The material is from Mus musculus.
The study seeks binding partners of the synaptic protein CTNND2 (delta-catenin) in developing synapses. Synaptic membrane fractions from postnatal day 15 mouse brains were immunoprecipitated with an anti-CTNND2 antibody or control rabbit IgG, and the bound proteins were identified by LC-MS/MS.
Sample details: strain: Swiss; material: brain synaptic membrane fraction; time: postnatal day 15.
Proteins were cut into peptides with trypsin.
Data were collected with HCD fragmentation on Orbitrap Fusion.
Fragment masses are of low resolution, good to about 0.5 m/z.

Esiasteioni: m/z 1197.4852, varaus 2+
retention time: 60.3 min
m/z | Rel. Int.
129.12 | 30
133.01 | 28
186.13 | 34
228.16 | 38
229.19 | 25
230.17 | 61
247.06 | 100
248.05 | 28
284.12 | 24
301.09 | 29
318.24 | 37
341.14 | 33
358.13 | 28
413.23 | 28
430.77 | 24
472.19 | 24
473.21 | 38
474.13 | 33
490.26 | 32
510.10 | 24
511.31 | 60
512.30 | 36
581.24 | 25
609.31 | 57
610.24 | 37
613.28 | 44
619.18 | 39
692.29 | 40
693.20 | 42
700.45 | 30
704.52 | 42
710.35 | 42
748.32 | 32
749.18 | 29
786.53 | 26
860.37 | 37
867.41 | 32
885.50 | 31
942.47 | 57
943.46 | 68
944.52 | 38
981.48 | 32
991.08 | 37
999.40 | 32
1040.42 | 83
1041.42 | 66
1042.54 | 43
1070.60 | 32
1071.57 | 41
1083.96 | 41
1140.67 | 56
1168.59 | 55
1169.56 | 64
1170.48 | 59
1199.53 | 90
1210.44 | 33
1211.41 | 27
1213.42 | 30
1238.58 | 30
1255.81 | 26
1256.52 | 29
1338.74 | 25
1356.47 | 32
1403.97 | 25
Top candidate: KVS[Phospho]DVTSSGVQSFDEEEGDANN 0.40 / KVSDVTSS[Phospho]GVQSFDEEEGDANN 0.25 / KVSDVT[Phospho]SSGVQSFDEEEGDANN 0.15 / KVSDVTS[Phospho]SGVQSFDEEEGDANN 0.10
Taxon: Mus musculus; Neutral mass: 2392.956 Da
Assigned peaks, taking the likeliest candidate: 247.06 y2 | 1040.42 b10 | 1041.42 b10 isotope | 511.31 b5-H3PO4 | 942.47 b10-H3PO4 | 609.31 b5 | 1168.59 b11 | 710.35 b6 | 692.29 b6-H2O | 619.18 y6 | 228.16 b2 | 318.24 y3 | 490.26 y5 | 748.32 y7 | 1070.60 b11-H3PO4 | 301.09 y3-NH3 | 133.01 y1 | 786.53 b8-H3PO4 | 581.24 a5 | 510.10 b4 | 472.19 y5-H2O